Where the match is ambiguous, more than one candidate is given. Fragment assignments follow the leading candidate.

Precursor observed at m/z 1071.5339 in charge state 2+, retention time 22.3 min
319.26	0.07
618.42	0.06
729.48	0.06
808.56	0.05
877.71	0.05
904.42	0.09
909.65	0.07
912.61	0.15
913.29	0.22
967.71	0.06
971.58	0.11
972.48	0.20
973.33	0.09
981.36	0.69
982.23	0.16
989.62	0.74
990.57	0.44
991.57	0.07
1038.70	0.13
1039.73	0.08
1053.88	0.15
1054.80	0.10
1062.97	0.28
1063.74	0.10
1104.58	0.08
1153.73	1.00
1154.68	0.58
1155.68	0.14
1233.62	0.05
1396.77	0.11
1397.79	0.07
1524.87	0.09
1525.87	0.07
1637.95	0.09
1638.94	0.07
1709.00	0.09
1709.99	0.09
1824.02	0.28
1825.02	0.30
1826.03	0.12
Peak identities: 319.26 -> y2 +HY, 618.42 -> y5 +LAD, 989.62 -> y9, 1104.58 -> y10 +D, 1233.62 -> y11 +E, 877.71 -> y15 2+, 909.65 -> b7, 1038.70 -> b8 +E, 1153.73 -> b9 +D, 1396.77 -> b12 +GSV, 1524.87 -> b13 +Q, 1637.95 -> b14 +L, 1709.00 -> b15 +A, 1824.02 -> b16 +D, 912.61 -> b16 2+, 981.36 -> b17 2+ +H, 729.48 -> y6-NH3, 971.58 -> y9-H2O, 972.48 -> y9-NH3, 973.33 -> y9-NH3 isotope, 990.57 -> y9 isotope, 1039.73 -> b8 isotope, 1154.68 -> b9 isotope, 1397.79 -> b12 isotope, 1525.87 -> b13 isotope, 1638.94 -> b14 isotope, 1709.99 -> b15 isotope, 1825.02 -> b16 isotope
Potential peptides:
1) FKIRHNIEDGSVQLADHY - 99%
Mods: none | Molecular formula: C95H144N28O29 | Share of listed intensity explained: 79% | Cleavages seen: 10 of 17 | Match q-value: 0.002 | Species: Aequorea victoria | Neutral mass: 2141.053 Da | Residues whose order the peaks leave open: F1-I3, R4-I7, G10-V12

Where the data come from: Taxon: Homo sapiens. Conditions of this sample: strain: MCF-10A; material: cells, GFP-CELF1 immunoprecipitate gel band; genotype: overexpression of GFP-tagged wild-type CELF1; extract: chymotrypsin digest. Protein digestion was performed with chymotrypsin. Data were collected with CID fragmentation on Orbitrap Fusion Lumos. Fragment tolerance: 0.5 m/z.